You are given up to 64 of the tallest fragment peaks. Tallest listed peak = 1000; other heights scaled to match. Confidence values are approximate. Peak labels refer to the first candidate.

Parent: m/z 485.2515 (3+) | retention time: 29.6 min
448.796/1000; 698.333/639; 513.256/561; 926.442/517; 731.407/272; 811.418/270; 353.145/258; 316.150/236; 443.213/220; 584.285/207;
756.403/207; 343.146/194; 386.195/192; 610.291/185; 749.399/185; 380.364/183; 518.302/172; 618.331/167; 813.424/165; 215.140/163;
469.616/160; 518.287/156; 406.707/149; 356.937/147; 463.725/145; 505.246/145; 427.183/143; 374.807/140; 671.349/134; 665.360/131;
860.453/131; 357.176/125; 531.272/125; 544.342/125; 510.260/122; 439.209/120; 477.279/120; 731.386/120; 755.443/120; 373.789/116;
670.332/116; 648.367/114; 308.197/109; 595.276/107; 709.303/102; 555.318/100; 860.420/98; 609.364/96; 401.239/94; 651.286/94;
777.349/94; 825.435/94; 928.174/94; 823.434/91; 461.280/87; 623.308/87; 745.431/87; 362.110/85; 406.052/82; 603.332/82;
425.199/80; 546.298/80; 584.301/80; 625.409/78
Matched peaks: 513.26 (y5) | 584.29 (y6 +A) | 698.33 (y7 +N) | 811.42 (y8 +I) | 926.44 (y9 +D) | 463.73 (y9^2) | 316.15 (b3 +SID) | 439.21 (y4-NH3) | 443.21 (internal DIVD)
Best candidate: SIDIVDINAGSHGR
Confidence in the match: 0.90
Close rivals: none found
Mods: none
Theoretical neutral mass: 1452.7321 Da
Mass error: +0.4 ppm
Explained intensity: 27%
Backbone bonds with an ion: 6 of 13
From protein: Saccharopine dehydrogenase family protein (BruAb1_0361, Q57F24)
Taxon: Brucella abortus
Order taken from the database: S1-D3, I4-V5, G10-R14

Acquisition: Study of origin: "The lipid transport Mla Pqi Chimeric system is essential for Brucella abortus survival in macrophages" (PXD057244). The biological material was derived from Brucella abortus. The sample: material: cell lysate; extract: Strep-tag affinity pull-down of MpcA (MagStrep XT beads). Protein digestion was performed with trypsin. Instrument used: timsTOF Pro.